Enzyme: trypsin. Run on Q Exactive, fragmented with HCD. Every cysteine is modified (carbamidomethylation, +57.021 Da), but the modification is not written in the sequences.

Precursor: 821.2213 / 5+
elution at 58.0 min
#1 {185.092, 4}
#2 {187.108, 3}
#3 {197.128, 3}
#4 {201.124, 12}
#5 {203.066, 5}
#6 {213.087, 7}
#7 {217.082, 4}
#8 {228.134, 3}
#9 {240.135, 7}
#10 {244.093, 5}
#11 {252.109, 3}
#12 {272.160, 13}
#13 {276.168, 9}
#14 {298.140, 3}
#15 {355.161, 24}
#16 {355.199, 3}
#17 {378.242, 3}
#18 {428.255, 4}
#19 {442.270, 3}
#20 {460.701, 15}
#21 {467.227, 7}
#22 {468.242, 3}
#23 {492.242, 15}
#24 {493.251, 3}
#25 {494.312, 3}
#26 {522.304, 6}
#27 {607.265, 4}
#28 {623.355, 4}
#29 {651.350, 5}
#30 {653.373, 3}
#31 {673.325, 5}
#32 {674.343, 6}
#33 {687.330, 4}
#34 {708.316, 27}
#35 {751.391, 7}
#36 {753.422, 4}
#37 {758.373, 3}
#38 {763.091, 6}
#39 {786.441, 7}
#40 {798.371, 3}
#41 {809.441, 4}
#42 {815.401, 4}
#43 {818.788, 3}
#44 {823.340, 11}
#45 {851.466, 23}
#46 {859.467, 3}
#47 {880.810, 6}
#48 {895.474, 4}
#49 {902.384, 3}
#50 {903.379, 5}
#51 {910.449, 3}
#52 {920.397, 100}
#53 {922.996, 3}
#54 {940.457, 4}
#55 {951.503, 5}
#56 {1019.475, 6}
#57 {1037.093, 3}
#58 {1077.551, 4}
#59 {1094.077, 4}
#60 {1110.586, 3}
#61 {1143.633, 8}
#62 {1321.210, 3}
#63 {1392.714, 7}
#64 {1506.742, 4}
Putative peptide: TVAIHTLDPEKLGQGGVQKVDVPAADLSDQVPDTDSETR
Certainty: 99%
Also possible: -
Elemental formula: C174H285N49O65; Cleavages seen: 19 of 38; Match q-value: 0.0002; Neutral mass: 4101.070 Da; Residues the ladder does not order: T1-V2, I4-H5, L7-D8, P9-E10, K11-G16, V17-Q18, K19-D21, P23-A24, A25-D26, L27-Q30, S36-E37, T38-R39
What each peak is: y2 276.168 | y4 492.242 | y5 607.265 | y6 708.316 | y7 823.340 | y8 920.397 | y8++ 460.701 | y9 1019.475 | b2 201.124 | b3 272.160 | b5 522.304 | b6 623.355 | b8 851.466 | b10 1077.551 | b16++ 809.441 | b18++ 922.996 | b21++ 1094.077 | b22++ 1143.633 | b24+++ 818.788 | b26+++ 880.810 | y8-H2O 902.384 | y8-NH3 903.379 | b12-NH3++ 651.350 | a5 494.312 | int DP-CO 185.092 | int VP 197.128 | int SD 203.066 | int DP 213.087 | int DT 217.082 | int VQ 228.134 | int PAA 240.135 | int DQ 244.093 | int PAAD 355.161 | int PEK 355.199 | int KVDV 442.270 | int HTLD 467.227